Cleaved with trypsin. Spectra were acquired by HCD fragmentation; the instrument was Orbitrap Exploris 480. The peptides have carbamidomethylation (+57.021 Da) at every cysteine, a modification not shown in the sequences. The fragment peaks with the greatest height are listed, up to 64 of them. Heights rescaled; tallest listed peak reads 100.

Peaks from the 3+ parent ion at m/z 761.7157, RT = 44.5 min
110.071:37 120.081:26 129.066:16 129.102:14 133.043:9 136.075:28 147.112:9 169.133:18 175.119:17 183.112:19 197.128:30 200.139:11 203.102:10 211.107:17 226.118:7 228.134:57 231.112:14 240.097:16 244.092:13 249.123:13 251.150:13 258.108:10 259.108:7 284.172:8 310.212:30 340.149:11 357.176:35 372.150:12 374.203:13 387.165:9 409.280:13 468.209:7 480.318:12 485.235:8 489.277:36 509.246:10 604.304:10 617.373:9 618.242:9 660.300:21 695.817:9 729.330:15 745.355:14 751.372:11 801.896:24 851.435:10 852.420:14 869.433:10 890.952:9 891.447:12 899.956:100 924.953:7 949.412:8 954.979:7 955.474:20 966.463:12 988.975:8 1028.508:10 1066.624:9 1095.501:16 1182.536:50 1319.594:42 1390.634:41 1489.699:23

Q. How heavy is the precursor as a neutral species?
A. Computed: 2282.125 Da. Method: (m/z − 1.00728) × 3.

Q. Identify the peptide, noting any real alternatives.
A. LNEQPVIVAHSENTFDGSGIR - very high

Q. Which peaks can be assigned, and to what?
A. 110.07 imm. H | 120.08 imm. F | 169.13 PV-CO internal | 175.12 y1 | 197.13 PV internal | 200.14 a2 | 211.11 b2-NH3 | 226.12 QP internal | 228.13 b2 | 231.11 TF-H2O internal | 240.10 EQ-H2O internal | 244.09 NE internal | 249.12 TF internal | 258.11 EQ internal | 310.21 PVI internal | 340.15 b3-NH3 | 357.18 b3 | 372.15 NEQ internal | 409.28 PVIV internal | 468.21 b4-NH3 | 480.32 PVIVA internal | 485.24 b4 | 489.28 y5 | 604.30 y6 | 617.37 PVIVAH internal | 660.30 y12²⁺ | 695.82 y13²⁺ | 745.36 y14²⁺ | 751.37 y7 | 801.90 y15²⁺ | 851.44 y16²⁺ | 852.42 y8 | 890.95 y17-H2O²⁺ | 891.45 y17-NH3²⁺ | 899.96 y17²⁺ | 954.98 y18-H2O²⁺ | 955.47 y18-NH3²⁺ | 966.46 y9 | 1028.51 y19²⁺ | 1095.50 y10 | 1182.54 y11 | 1319.59 y12 | 1390.63 y13 | 1489.70 y14

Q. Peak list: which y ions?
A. y1, y5, y6, y7, y8, y9, y10, y11, y12, y13, y14, y15, y16, y17 and y19.